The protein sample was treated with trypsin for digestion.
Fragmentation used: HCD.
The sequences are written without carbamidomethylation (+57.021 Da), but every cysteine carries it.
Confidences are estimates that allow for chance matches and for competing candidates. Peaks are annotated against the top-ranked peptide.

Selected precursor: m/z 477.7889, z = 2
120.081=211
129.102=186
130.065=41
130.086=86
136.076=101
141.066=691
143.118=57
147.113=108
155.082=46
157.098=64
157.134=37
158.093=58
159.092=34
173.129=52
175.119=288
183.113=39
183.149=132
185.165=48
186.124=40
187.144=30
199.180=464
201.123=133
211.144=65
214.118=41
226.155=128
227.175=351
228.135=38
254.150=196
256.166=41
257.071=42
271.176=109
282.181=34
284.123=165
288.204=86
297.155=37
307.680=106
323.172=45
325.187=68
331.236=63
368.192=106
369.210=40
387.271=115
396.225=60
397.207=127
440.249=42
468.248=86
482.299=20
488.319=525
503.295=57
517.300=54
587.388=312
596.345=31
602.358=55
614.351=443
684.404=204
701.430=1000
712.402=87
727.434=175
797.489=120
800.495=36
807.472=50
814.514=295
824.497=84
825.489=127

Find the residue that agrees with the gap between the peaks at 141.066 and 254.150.
Observed 113.084, residue mass 113.084, matched to leucine or isoleucine (L/I).

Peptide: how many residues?
Its length is 8 residues.

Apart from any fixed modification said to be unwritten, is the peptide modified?
Yes, report carbamylation on the N-terminus.

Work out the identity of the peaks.
175.119: y1, 288.204: y2, 387.271: y3, 488.319: y4, 587.388: y5, 701.430: y6, 814.514: y7, 141.066: b1, 254.150: b2, 368.192: b3, 158.093: y1-NH3, 271.176: y2-NH3, 684.404: y6-NH3, 797.489: y7-NH3, 226.155: a2, 173.129: int. VT-CO, 183.113: int. VT-H2O, 186.124: int. NV-CO, 201.123: int. VT, 214.118: int. NV, 228.135: int. LN

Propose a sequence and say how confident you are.
(+43.01)-PLNVTVIR, high